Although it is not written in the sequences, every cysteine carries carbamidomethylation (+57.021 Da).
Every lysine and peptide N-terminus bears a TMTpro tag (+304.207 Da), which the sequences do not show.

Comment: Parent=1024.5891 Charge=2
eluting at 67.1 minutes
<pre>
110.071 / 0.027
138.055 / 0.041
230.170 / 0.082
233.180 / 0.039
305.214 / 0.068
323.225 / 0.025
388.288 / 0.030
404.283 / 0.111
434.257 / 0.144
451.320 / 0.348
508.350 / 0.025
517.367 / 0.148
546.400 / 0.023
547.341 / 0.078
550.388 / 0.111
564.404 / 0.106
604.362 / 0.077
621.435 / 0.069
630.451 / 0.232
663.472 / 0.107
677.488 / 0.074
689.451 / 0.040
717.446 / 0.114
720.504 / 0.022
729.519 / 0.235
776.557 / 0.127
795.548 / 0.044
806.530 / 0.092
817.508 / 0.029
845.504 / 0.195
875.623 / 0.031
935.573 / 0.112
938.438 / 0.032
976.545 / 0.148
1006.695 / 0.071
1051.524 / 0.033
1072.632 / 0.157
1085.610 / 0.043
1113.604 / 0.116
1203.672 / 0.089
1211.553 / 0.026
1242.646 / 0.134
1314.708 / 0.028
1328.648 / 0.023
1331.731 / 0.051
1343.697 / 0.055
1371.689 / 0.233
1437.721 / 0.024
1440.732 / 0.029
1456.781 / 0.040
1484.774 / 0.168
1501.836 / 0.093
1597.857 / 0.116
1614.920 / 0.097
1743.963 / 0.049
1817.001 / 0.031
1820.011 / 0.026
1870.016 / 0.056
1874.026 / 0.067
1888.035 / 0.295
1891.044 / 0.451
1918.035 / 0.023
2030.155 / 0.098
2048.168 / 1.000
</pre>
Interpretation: EIGLQMHEELLK (prob. 99%)
Molecular formula: C79[13C]14H156N18[15N]4O26S; Monoisotopic mass: 2047.1633 Da; Error: +0.2 ppm; Share of listed intensity explained: 59%; Organism: Rattus norvegicus; Order taken from the database: none
Fragment assignments: immonium H = 110.071 | cleaved tag = 305.214 | b1+ = 434.257 | y1+ = 451.320 | b2+ = 547.341 | y2+ = 564.404 | b3+ = 604.362 | y3+ = 677.488 | a4+ = 689.451 | b4+ = 717.446 | y4+ = 806.530 | a5+ = 817.508 | b5+ = 845.504 | y5+ = 935.573 | b6+ = 976.545 | y6+ = 1072.632 | a7+ = 1085.610 | b7+ = 1113.604 | y7+ = 1203.672 | b8+ = 1242.646 | y8-NH3+ = 1314.708 | y8+ = 1331.731 | a9+ = 1343.697 | b9+ = 1371.689 | a10+ = 1456.781 | b10+ = 1484.774 | y10+ = 1501.836 | b11+ = 1597.857 | y11+ = 1614.920 | precursor+ = 2048.168

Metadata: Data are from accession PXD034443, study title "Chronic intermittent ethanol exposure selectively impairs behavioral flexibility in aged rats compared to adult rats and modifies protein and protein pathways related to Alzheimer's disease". Biological source: Rattus norvegicus. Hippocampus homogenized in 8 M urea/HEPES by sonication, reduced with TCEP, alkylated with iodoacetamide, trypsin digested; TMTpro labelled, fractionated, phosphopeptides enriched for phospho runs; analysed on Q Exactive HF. Sample details: material: hippocampus; time: aged (70 weeks old at start); tmt mix: ethanol gavage and water gavage rats; fraction: 24. Digestion protease: trypsin. What were the spectra measured on? Q Exactive HF.